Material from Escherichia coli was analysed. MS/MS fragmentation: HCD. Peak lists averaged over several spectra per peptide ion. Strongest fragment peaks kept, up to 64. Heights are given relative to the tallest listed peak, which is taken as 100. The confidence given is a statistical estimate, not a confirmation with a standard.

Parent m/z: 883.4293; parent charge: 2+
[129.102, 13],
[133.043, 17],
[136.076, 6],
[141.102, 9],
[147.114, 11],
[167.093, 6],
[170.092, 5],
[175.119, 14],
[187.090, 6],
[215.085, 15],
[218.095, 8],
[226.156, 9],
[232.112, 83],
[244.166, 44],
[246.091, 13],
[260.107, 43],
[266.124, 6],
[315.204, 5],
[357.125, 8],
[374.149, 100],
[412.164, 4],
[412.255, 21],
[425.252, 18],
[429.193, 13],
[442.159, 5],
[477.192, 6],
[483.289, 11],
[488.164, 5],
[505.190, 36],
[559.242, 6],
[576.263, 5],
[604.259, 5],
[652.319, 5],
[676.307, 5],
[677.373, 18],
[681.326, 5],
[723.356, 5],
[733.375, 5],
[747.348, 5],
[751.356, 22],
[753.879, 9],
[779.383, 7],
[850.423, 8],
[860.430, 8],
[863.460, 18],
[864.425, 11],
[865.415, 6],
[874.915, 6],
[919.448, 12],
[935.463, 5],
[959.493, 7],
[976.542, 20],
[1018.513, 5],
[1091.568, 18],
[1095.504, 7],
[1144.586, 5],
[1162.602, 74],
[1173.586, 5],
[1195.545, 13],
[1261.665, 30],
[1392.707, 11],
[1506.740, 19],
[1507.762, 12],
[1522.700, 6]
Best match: C(cam)VNMVADLWH(cam)APAPK
Assignment confidence: 99%
Formula: C78H120N22O21S2; Theoretical neutral mass: 1764.8440 Da; Intensity explained: 73%; Cleavages seen: 13 of 14
Fragment ions:
  129.102 y1-H2O+
  133.043 a1+
  147.114 y1+
  218.095 int NM-CO
  226.156 y2-H2O+
  232.112 a2+
  244.166 y2+
  246.091 int NM
  260.107 b2+
  266.124 int H(cam)A
  315.204 y3+
  357.125 b3-NH3+
  374.149 b3+
  412.255 y4+
  477.192 a4+
  483.289 y5+
  488.164 b4-NH3+
  505.190 b4+
  576.263 a5+
  604.259 b5+
  677.373 y6+
  753.879 y13++
  863.460 y7+
  874.915 parent-NH3++
  976.542 y8+
  1091.568 y9+
  1144.586 y10-H2O+
  1162.602 y10+
  1261.665 y11+
  1392.707 y12+
  1506.740 y13+
  1507.762 y13+ M+1
  1522.700 b13+